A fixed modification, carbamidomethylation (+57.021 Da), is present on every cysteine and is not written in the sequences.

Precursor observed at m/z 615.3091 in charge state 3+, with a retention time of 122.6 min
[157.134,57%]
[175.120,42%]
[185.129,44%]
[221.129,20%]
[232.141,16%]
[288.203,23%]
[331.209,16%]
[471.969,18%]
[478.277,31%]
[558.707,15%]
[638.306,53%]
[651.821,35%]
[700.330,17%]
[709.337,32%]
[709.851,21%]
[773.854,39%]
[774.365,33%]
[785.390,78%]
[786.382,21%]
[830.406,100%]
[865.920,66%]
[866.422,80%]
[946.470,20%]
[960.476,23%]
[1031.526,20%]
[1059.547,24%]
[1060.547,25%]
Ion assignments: a2 (157.134); y1 (175.120); b2 (185.129); y2 (232.141); y3 (331.209); y4 (478.277); y5 (638.306); y10 2+ (651.821); y11-H2O 2+ (700.330); y11 2+ (709.337); y12 2+ (773.854); y6 (785.390); y13 2+ (830.406); y14 2+ (865.920); y14 2+ isotope (866.422); b8 (960.476); y8 (1031.526); b9 (1059.547); b9 isotope (1060.547)
Sequence: LAIEDRDFVFCFVGR
Certainty: very high, 99%
Calculated mass: 1842.9087 Da
Backbone bonds with an ion: 13 of 14
Protein's organism: Cupriavidus metallidurans
Observed mass: 1842.905 Da

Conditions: The sample is from Cupriavidus metallidurans CH34. Sample details: medium: Tris-buffered mineral salt medium with sodium gluconate. Cleaved with trypsin. The spectra come from Orbitrap Exploris 480, and fragmentation was by HCD.